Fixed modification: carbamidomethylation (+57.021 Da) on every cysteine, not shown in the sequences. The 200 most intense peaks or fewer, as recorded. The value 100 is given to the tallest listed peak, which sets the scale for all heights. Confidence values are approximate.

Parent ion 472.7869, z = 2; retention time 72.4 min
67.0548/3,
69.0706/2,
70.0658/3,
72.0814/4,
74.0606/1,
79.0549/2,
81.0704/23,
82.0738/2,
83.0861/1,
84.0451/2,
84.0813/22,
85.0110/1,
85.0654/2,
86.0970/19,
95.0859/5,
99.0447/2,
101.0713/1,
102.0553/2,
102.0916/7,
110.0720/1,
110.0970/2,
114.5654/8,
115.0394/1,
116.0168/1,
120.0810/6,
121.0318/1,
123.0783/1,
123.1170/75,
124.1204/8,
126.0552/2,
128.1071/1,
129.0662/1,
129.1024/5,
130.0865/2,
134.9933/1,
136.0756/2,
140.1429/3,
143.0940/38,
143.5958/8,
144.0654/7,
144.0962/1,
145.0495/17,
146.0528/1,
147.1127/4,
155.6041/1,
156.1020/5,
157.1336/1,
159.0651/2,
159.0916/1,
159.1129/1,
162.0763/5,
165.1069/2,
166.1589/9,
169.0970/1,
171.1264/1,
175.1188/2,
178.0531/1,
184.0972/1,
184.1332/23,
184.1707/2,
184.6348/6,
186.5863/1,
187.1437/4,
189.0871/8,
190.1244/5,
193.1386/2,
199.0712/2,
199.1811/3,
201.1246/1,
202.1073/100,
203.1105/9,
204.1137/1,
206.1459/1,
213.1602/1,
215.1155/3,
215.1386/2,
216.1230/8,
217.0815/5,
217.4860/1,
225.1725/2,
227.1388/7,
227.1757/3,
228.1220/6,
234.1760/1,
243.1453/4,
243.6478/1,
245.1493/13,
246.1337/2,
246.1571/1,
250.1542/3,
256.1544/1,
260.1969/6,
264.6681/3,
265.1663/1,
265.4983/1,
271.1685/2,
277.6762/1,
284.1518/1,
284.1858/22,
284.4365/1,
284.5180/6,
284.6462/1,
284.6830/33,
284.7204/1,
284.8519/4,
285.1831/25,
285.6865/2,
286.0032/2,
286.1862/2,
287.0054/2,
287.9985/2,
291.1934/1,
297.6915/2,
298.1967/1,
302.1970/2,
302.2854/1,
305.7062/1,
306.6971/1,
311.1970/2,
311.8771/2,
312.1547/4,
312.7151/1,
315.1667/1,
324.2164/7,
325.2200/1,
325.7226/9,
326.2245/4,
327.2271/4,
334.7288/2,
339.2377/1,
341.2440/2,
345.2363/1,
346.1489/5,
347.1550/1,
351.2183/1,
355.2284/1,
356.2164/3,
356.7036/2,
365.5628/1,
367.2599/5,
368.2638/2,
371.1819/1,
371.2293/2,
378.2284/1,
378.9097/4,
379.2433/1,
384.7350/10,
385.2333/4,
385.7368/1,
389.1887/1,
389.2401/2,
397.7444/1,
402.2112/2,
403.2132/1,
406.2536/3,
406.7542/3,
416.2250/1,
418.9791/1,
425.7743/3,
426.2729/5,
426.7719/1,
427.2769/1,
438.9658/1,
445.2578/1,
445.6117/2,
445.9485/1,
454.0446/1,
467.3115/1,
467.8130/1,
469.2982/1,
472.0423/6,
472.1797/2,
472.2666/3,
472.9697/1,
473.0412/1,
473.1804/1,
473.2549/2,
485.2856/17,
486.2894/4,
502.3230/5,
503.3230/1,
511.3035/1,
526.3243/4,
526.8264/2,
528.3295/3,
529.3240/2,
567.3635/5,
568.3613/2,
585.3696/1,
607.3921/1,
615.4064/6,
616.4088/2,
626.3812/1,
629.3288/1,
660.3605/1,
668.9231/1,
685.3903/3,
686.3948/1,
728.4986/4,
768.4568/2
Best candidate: DTLLLELK (confidence 0.90)
Monoisotopic mass: 943.5590 Da
Backbone bonds with an ion: 6 of 7
Observed mass: 943.559 Da
Order taken from the database: D1-T2
Matched peaks:
74.06 immonium T
84.05 immonium E-H2O
84.08 immonium K-NH3
86.10 immonium L/I
102.06 immonium E
129.10 y(1)-H2O
130.09 y(1)-NH3
147.11 y(1)
189.09 a(2)
199.07 b(2)-H2O
217.08 b(2)
260.20 y(2)
312.15 b(3)-H2O
371.23 y(3)-H2O
389.24 y(3)
502.32 y(4)
503.32 y(4) isotope
615.41 y(5)
616.41 y(5) isotope
728.50 y(6)

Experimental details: enzyme=trypsin. Instrument: Q Exactive HF-X (fragmentation by HCD).